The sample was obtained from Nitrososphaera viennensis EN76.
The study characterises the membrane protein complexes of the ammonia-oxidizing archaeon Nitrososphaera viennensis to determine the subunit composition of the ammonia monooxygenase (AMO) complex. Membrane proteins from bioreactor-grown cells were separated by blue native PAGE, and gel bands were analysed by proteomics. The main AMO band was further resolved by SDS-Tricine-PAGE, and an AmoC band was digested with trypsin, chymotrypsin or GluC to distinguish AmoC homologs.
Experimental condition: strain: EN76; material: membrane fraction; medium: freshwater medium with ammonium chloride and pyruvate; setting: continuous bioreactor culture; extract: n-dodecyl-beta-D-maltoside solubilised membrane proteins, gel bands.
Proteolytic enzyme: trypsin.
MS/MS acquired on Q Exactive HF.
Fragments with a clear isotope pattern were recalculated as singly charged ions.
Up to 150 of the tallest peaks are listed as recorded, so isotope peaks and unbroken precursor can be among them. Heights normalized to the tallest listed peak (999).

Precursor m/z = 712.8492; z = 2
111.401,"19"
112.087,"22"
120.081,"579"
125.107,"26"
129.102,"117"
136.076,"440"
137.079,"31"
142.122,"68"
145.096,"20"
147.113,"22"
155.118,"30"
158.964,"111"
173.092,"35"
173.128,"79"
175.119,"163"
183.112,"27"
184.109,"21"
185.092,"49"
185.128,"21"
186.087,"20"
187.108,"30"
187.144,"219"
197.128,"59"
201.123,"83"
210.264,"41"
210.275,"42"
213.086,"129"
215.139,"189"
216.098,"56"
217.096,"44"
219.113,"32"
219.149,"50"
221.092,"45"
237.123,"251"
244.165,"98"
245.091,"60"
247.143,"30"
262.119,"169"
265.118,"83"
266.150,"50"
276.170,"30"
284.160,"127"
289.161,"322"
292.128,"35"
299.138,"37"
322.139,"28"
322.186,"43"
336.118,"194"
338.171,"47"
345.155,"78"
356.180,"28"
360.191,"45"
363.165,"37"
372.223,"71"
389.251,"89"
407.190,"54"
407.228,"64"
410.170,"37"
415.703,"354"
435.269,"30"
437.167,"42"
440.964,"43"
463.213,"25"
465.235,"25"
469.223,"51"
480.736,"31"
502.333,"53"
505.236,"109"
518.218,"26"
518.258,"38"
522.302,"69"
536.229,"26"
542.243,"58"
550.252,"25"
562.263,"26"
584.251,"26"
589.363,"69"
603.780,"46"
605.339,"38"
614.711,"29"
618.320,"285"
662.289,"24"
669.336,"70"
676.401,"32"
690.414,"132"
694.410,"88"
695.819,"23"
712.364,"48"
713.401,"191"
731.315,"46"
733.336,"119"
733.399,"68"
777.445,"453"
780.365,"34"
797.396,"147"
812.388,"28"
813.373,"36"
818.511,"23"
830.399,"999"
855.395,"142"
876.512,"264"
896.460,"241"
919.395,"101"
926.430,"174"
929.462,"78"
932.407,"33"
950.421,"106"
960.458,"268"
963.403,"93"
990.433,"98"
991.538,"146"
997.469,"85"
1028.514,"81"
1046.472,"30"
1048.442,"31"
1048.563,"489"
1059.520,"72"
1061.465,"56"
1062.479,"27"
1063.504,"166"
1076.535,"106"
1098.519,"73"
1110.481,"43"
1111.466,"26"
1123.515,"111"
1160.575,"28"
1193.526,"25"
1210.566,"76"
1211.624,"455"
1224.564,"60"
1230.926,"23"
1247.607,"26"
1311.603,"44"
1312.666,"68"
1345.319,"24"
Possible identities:
1. LSTYYQM[+15.9949]SLFR - 99%
Modifications: oxidation on M7 | Formula: C65H97N15O19S | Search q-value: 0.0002 | Order taken from the database: none
Interpreted peaks: 175.119 is y1 | 322.186 is y2 | 435.269 is y3 | 522.302 is y4 | 669.336 is y5 | 797.396 is y6 | 960.458 is y7 | 480.736 is y7(2+) | 1123.515 is y8 | 562.263 is y8(2+) | 1224.564 is y9 | 1311.603 is y10 | 201.123 is b2 | 465.235 is b4 | 605.339 is y5-CH4SO | 733.399 is y6-CH4SO | 780.365 is y6-NH3 | 896.460 is y7-CH4SO | 1059.520 is y8-CH4SO | 1160.575 is y9-CH4SO | 603.780 is y9-H2O(2+) | 1247.607 is y10-CH4SO | 183.112 is b2-H2O | 284.160 is b3-H2O | 173.128 is a2 | 112.087 is imm(R-NH3) | 120.081 is imm(F) | 136.076 is imm(Y) | 137.079 is imm(Y) isotope